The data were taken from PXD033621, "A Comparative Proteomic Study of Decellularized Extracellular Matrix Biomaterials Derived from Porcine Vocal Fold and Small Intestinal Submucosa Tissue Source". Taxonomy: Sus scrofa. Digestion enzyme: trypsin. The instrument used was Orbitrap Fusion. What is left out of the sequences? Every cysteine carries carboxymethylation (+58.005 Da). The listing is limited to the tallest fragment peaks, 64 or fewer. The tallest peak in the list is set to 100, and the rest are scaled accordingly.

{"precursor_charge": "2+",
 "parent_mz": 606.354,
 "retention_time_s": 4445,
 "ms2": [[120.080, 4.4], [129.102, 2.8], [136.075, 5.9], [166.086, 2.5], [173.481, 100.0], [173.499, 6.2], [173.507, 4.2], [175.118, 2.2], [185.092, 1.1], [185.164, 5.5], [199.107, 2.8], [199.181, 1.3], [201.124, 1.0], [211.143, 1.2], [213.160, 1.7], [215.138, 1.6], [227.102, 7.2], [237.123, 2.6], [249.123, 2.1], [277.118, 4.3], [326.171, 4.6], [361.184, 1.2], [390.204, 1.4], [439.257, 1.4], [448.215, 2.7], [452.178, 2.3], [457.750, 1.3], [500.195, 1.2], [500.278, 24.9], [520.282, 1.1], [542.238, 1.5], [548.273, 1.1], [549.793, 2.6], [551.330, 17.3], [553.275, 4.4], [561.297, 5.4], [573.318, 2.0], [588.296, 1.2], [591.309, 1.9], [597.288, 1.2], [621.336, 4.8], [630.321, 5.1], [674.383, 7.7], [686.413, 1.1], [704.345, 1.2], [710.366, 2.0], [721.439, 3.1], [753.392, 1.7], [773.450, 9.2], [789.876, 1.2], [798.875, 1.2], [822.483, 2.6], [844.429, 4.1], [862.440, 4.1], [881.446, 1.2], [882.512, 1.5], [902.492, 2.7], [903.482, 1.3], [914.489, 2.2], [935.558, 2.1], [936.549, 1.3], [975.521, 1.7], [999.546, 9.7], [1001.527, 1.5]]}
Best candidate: LVPEVLLSGER
P(correct): 99%
PTMs: none | Calculated monoisotopic mass: 1210.6921 Da | Intensity explained: 25% | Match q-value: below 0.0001 | Observed mass: 1210.693 Da
Ion assignments: 175.118 y1, 185.164 a2, 213.160 b2, 326.171 internal VPE, 361.184 y3, 439.257 b4, 448.215 y4, 500.278 y9(2+), 561.297 y5, 674.383 y6, 773.450 y7, 902.492 y8, 999.546 y9